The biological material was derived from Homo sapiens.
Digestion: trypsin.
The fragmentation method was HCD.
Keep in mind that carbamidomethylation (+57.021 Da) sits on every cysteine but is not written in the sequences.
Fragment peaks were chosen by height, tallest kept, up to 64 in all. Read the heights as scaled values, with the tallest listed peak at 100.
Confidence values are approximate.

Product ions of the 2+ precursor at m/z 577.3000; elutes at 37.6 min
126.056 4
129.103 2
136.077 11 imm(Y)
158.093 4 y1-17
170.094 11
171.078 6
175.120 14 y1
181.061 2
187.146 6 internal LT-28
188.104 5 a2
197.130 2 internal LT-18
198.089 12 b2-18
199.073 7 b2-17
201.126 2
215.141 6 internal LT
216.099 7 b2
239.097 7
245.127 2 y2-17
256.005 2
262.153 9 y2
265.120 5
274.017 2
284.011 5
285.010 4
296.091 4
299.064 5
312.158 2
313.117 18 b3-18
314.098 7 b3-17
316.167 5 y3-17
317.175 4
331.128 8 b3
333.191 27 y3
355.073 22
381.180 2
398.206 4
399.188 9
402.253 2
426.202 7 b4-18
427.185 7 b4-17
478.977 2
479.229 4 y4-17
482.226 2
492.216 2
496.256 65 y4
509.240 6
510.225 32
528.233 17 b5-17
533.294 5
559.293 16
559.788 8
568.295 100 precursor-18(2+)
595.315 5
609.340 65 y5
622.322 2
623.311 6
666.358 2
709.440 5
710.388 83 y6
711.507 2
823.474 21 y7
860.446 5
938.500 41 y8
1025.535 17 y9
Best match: QSDLTLYASR
Certainty: very strong, 99%
Other possibilities: -
Modifications: none
Theoretical neutral mass: 1152.5775 Da
From protein: Tectonin beta-propeller repeat-containing protein 2 (TECPR2, O15040)
Protein's organism: Homo sapiens
Observed mass: 1152.585 Da